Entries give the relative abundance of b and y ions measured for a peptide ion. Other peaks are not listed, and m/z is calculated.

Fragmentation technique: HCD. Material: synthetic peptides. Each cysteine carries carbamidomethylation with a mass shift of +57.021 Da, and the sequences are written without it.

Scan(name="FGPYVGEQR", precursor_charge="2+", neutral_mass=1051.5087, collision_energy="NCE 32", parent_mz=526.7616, peaks=[(489.242, 100, "y4"), (588.310, 91, "y5"), (424.717, 85, "y7++"), (751.373, 53, "y6"), (848.426, 25, "y7"), (905.448, 25, "y8"), (303.178, 21, "y2"), (205.097, 8, "b2"), (453.227, 8, "y8++"), (175.119, 5, "y1"), (302.150, 5, "b3"), (432.220, 5, "y3"), (465.213, 4, "b4"), (564.282, 2, "b5"), (376.190, 1, "y6++")])

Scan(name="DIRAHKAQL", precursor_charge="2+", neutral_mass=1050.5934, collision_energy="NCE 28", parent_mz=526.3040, peaks=[(468.791, 100, "y8++"), (460.757, 59, "b8++"), (721.410, 38, "b6"), (792.448, 32, "b7"), (593.315, 28, "b5"), (260.160, 15, "y2"), (396.727, 15, "b7++"), (459.293, 12, "y4"), (361.209, 11, "b6++"), (331.198, 10, "y3"), (412.248, 10, "y7++"), (385.219, 6, "b3"), (456.257, 4, "b4"), (823.490, 4, "y7")])

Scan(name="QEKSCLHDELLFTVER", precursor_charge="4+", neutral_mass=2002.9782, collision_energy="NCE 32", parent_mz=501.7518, peaks=[(504.278, 100, "y4"), (403.230, 49, "y3"), (651.346, 46, "y5"), (620.785, 39, "b10++"), (564.243, 37, "b9++"), (304.162, 31, "y2"), (175.119, 24, "y1"), (677.327, 16, "b11++"), (252.642, 7, "y4++"), (326.177, 6, "y5++"), (258.108, 5, "b2"), (499.722, 4, "b8++"), (202.119, 3, "y3++"), (376.498, 3, "b9+++"), (386.203, 2, "b3"), (750.861, 2, "b12++"), (764.430, 2, "y6")])

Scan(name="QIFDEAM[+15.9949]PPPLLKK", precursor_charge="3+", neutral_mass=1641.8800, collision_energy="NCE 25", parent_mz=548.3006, peaks=[(792.534, 100, "y7"), (701.376, 61, "y12++"), (396.771, 50, "y7++"), (627.842, 41, "y11++"), (704.325, 23, "b6"), (695.481, 16, "y6"), (570.328, 14, "y10++"), (470.288, 12, "y8++"), (505.807, 10, "y9++"), (242.150, 8, "b2"), (598.429, 7, "y5"), (147.113, 6, "y1"), (633.288, 4, "b5"), (757.918, 4, "y13++"), (851.360, 4, "b7"), (348.244, 3, "y6++"), (939.570, 3, "y8")])

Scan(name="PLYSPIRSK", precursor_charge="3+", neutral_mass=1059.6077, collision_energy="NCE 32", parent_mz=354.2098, peaks=[(600.383, 100, "y5"), (687.415, 95, "y6"), (300.695, 46, "y5++"), (503.330, 37, "y4"), (850.478, 28, "y7"), (211.144, 26, "b2"), (390.246, 21, "y3"), (344.211, 13, "y6++"), (374.207, 9, "b3"), (461.239, 9, "b4"), (147.113, 4, "y1"), (234.145, 4, "y2"), (252.169, 1, "y4++")])